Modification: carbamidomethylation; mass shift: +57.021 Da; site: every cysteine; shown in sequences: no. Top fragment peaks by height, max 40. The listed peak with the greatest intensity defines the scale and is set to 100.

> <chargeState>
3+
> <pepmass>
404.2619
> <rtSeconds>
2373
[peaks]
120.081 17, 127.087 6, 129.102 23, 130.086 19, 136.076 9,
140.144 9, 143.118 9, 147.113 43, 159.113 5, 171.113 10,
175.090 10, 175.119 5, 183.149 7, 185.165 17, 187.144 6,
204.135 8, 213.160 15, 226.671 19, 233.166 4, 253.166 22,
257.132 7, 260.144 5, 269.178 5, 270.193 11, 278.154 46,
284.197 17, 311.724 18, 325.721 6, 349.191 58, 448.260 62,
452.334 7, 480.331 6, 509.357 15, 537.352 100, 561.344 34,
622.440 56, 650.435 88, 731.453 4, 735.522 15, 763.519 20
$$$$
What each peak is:
y1 147.113
y2 278.154
y3 349.191
y4 448.260
y5 561.344
y7 731.453
b2 270.193
b4 480.331
b5 537.352
b5^2 269.178
b6 650.435
b6^2 325.721
b7 763.519
y1-H2O 129.102
y1-NH3 130.086
y2-H2O 260.144
b2-NH3 253.166
b2-NH3^2 127.087
b3-H2O^2 175.119
a4 452.334
a5 509.357
a6 622.440
a7 735.522
int(LG-CO) 143.118
int(LG) 171.113
int(LV-CO) 185.165
int(LV) 213.160
int(LGL) 284.197
Proposed sequence: LRPLGLLVAMK
Match confidence: very strong
Chemical formula: C56H103N15O12S
Monoisotopic mass: 1209.7631 Da
Precursor error: +0.6 ppm
Intensity explained: 86%
Bond coverage: 8 of 10
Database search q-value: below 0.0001
Protein's organism: Homo sapiens
Observed mass: 1209.764 Da

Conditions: The biological material was derived from Homo sapiens. Flag immunoprecipitation-mass spectrometry was used to find proteins that interact with CDK4, seeking deubiquitinases that control CDK4 stability. HEK-293T cells were transfected with Flag-tagged CDK4 or an empty Flag vector and the anti-Flag pull-downs were compared. The sample: strain: HEK-293T; material: cells; genotype: Flag-CDK4 overexpression; treatment: anti-Flag immunoprecipitation; time: 48 h after transfection; extract: Flag M2-agarose pull-down, SDS-PAGE. For digestion, trypsin was used. Acquisition details: instrument Orbitrap Fusion Lumos, fragmentation HCD.